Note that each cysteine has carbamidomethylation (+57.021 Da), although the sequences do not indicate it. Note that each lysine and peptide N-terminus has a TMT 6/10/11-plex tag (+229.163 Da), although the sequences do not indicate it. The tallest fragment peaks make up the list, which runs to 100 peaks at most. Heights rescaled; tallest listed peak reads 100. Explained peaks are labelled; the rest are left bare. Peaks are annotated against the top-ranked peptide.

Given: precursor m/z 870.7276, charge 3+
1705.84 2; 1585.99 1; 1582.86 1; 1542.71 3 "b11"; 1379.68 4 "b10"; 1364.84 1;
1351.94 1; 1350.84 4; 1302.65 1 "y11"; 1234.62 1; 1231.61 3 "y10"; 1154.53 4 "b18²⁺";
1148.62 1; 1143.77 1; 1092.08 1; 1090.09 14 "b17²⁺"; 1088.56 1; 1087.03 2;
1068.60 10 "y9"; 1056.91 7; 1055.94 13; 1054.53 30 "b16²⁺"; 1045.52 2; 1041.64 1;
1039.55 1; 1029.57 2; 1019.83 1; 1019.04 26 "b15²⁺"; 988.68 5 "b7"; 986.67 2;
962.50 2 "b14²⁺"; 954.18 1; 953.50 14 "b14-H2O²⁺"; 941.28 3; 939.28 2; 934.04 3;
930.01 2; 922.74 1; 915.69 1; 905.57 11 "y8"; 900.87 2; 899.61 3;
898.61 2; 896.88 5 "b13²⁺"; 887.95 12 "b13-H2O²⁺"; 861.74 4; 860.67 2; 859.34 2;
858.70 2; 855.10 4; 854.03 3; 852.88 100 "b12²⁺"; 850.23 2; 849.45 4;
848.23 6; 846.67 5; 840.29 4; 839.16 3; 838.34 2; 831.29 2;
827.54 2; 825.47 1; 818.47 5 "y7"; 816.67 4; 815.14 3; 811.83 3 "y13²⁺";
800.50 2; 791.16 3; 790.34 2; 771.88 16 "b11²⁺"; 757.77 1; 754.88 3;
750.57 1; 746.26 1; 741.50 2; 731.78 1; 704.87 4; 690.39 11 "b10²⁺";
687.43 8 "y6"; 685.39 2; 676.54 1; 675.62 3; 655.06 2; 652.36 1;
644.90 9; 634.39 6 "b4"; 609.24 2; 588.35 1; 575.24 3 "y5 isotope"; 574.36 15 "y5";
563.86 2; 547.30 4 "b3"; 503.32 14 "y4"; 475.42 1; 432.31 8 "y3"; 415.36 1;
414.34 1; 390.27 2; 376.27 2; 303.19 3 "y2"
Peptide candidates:
1. AM(ox)VSPEQCCAYYSMIAAEQR (prob. 0.99)
Error: +0.9 ppm
Matched intensity: 66%
From protein: Transcription initiation factor TFIID subunit 1 (TAF1, P21675)
Protein positions: 899-918
Species: Homo sapiens
Measured neutral mass: 2609.161 Da

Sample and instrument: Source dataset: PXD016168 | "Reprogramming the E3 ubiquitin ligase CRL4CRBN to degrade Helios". Biological source: Homo sapiens. Sample details: run type: fraction series; strain: Jurkat; material: cells; health: T-cell acute lymphoblastic leukemia cell line; time: 4 hours; tmt channels: vehicle (DMSO) x3, ALV1 1 µM, ALV2 1 µM; fraction: 12. The protein sample was treated with trypsin for digestion. Instrument: Orbitrap Fusion Lumos; fragmentation: CID. Fragment tolerance: 0.5 m/z.